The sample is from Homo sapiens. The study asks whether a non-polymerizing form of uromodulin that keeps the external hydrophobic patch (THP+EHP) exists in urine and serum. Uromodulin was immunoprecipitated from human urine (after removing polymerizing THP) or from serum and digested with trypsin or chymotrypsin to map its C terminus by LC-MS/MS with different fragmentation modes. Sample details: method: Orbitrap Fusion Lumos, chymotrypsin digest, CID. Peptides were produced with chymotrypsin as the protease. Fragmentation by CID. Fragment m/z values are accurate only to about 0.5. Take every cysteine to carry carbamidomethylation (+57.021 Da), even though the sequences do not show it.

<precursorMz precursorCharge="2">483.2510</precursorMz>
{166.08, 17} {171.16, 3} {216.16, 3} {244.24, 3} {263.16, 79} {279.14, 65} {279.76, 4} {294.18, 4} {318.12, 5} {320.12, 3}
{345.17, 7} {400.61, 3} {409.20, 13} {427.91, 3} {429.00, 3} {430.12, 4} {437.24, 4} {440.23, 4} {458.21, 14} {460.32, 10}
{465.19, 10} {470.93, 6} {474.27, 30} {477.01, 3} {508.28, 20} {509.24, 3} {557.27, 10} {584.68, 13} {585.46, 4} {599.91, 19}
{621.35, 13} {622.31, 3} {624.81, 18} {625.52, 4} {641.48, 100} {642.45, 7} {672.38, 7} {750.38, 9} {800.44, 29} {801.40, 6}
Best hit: SGAEIVDKF
Certainty: 0.99
PTMs: none | Molecular formula: C43H68N10O15 | Monoisotopic mass: 964.4866 Da | Precursor error: +0.9 ppm | Intensity explained: 34% | Cleavages seen: 6 of 8 | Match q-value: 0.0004 | From protein: Xaa-Pro aminopeptidase 2 (XPNPEP2, O43895) | Position in protein: 396-404 | Protein's organism: Homo sapiens
Peak labels: y1 at 166.08, y2 at 294.18, y3 at 409.20, y4 at 508.28, y5 at 621.35, y6 at 750.38, b3 at 216.16, b4 at 345.17, b5 at 458.21, b6 at 557.27, b7 at 672.38, b8 at 800.44, b5-H2O at 440.23, prec-H2O²⁺ at 474.27, y4 13C at 509.24, y5 13C at 622.31, b8 13C at 801.40